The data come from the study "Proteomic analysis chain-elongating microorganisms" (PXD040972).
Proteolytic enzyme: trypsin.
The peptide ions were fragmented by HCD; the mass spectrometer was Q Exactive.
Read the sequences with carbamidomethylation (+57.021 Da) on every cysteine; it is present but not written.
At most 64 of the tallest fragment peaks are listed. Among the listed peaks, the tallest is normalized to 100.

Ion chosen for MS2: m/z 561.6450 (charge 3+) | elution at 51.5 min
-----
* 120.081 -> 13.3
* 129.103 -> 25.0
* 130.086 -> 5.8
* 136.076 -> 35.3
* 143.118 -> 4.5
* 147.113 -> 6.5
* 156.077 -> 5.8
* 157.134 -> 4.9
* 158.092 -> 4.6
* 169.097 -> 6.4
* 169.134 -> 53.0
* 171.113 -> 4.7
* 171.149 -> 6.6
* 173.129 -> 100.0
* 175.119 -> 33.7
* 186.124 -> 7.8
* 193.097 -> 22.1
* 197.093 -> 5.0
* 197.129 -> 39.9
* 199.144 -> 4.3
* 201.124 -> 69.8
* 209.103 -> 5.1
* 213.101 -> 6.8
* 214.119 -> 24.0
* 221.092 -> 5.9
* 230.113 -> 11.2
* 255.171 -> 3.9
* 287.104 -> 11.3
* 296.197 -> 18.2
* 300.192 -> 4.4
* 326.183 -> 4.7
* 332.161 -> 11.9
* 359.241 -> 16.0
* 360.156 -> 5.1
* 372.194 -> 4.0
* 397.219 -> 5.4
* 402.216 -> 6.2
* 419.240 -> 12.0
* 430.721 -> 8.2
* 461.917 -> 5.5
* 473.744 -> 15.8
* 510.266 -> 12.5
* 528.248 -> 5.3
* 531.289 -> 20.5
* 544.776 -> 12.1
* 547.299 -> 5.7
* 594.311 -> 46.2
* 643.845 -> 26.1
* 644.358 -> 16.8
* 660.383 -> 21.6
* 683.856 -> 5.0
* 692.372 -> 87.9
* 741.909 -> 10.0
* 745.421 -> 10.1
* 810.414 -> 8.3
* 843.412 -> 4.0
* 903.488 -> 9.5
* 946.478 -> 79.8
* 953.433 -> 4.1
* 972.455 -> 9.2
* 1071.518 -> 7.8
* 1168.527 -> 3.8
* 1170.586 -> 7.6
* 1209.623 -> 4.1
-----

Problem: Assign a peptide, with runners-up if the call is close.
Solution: SLVPVVVEQTNRGER, probability 99%

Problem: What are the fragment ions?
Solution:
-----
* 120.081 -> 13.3 ?
* 129.103 -> 25.0 ?
* 130.086 -> 5.8 ?
* 136.076 -> 35.3 ?
* 143.118 -> 4.5 ?
* 147.113 -> 6.5 ?
* 156.077 -> 5.8 ?
* 157.134 -> 4.9 ?
* 158.092 -> 4.6 y1-NH3+
* 169.097 -> 6.4 ?
* 169.134 -> 53.0 internal VP-CO
* 171.113 -> 4.7 ?
* 171.149 -> 6.6 internal VV-CO
* 173.129 -> 100.0 a2+
* 175.119 -> 33.7 y1+
* 186.124 -> 7.8 ?
* 193.097 -> 22.1 ?
* 197.093 -> 5.0 ?
* 197.129 -> 39.9 internal VP
* 199.144 -> 4.3 internal VV
* 201.124 -> 69.8 b2+
* 209.103 -> 5.1 ?
* 213.101 -> 6.8 ?
* 214.119 -> 24.0 ?
* 221.092 -> 5.9 ?
* 230.113 -> 11.2 internal QT
* 255.171 -> 3.9 ?
* 287.104 -> 11.3 ?
* 296.197 -> 18.2 internal VPV
* 300.192 -> 4.4 b3+
* 326.183 -> 4.7 ?
* 332.161 -> 11.9 ?
* 359.241 -> 16.0 ?
* 360.156 -> 5.1 ?
* 372.194 -> 4.0 ?
* 397.219 -> 5.4 ?
* 402.216 -> 6.2 ?
* 419.240 -> 12.0 ?
* 430.721 -> 8.2 y7++
* 461.917 -> 5.5 y12+++
* 473.744 -> 15.8 ?
* 510.266 -> 12.5 ?
* 528.248 -> 5.3 ?
* 531.289 -> 20.5 ?
* 544.776 -> 12.1 y9++
* 547.299 -> 5.7 ?
* 594.311 -> 46.2 y10++
* 643.845 -> 26.1 y11++
* 644.358 -> 16.8 ?
* 660.383 -> 21.6 ?
* 683.856 -> 5.0 y12-NH3++
* 692.372 -> 87.9 y12++
* 741.909 -> 10.0 y13++
* 745.421 -> 10.1 ?
* 810.414 -> 8.3 ?
* 843.412 -> 4.0 y7-NH3+
* 903.488 -> 9.5 ?
* 946.478 -> 79.8 ?
* 953.433 -> 4.1 ?
* 972.455 -> 9.2 y8-NH3+
* 1071.518 -> 7.8 y9-NH3+
* 1168.527 -> 3.8 ?
* 1170.586 -> 7.6 y10-NH3+
* 1209.623 -> 4.1 ?
-----